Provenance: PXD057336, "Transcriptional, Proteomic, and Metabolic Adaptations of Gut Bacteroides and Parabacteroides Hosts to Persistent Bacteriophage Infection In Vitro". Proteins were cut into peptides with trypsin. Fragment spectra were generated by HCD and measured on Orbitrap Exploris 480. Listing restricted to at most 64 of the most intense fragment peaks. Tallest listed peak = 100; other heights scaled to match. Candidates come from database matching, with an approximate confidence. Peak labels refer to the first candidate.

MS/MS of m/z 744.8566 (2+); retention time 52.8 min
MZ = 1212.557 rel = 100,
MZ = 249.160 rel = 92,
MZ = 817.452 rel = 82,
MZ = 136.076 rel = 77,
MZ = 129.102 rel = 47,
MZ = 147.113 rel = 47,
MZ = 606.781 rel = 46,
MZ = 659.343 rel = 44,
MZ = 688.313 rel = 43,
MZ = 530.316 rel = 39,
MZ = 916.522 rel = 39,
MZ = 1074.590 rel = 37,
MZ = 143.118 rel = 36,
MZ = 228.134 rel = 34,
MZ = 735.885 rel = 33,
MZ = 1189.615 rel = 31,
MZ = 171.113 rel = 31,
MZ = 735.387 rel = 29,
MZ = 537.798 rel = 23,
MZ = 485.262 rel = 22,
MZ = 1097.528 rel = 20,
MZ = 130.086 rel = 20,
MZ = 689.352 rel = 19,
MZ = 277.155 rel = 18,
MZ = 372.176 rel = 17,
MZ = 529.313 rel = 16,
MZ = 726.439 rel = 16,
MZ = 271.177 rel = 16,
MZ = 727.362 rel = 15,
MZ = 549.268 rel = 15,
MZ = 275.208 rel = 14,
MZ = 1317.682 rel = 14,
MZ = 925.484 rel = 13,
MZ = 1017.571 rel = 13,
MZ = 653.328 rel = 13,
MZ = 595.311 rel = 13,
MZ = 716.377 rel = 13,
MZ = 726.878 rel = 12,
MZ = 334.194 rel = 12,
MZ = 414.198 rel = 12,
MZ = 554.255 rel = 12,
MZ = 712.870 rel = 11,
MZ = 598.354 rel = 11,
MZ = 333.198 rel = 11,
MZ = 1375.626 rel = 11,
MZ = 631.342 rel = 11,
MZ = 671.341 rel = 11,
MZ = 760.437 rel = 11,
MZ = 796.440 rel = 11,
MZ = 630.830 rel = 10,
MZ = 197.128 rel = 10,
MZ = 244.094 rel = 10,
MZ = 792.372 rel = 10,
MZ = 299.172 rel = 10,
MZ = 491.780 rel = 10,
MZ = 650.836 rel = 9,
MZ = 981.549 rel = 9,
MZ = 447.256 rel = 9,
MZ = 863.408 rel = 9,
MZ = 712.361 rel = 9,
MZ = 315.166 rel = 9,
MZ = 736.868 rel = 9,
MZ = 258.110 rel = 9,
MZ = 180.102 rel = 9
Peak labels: y1 (147.113) | y2 (275.208) | y6 (796.440) | y7 (925.484) | y9 (1097.528) | y9^2+ (549.268) | y10 (1212.557) | y10^2+ (606.781) | y11 (1375.626) | y11^2+ (688.313) | b2 (277.155) | y1-H2O (129.102) | y1-NH3 (130.086) | a2 (249.160) | immonium Y (136.076)
Best match: LYDGDEC[Carbamidomethyl]FTIKK
Reliability: 99%
Intensity explained: 39% | Backbone bonds with an ion: 7 of 11 | Precursor neutral mass: 1487.699 Da